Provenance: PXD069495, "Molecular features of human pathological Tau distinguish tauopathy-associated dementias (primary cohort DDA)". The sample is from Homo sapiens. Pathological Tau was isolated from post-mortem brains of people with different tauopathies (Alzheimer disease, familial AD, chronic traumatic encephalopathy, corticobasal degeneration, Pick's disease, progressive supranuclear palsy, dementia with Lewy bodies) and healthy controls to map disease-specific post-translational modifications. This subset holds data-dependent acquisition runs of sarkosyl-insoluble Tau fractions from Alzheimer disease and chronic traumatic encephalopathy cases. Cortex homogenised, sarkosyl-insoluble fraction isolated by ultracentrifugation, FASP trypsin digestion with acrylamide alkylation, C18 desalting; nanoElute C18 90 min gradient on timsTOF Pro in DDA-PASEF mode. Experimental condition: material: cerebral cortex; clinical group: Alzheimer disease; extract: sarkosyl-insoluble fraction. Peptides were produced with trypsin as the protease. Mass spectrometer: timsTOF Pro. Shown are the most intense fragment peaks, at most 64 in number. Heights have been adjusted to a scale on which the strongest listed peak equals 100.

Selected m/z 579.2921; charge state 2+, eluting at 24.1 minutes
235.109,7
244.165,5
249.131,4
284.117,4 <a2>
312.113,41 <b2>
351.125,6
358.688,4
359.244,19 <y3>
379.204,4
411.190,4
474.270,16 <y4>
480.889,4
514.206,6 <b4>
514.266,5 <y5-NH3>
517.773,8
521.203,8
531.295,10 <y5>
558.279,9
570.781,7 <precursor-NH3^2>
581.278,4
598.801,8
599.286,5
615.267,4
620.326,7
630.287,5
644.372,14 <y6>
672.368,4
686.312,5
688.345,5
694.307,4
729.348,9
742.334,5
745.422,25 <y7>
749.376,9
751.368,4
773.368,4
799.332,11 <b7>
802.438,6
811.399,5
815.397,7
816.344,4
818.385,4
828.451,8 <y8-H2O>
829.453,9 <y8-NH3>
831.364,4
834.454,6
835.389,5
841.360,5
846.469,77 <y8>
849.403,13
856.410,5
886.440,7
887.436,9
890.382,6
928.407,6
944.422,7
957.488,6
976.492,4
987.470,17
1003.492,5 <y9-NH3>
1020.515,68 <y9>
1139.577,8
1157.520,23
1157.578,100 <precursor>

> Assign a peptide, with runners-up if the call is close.
HC[Propionamide]TTLGDALR
Conf.: 99%

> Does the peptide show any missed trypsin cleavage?
It has none.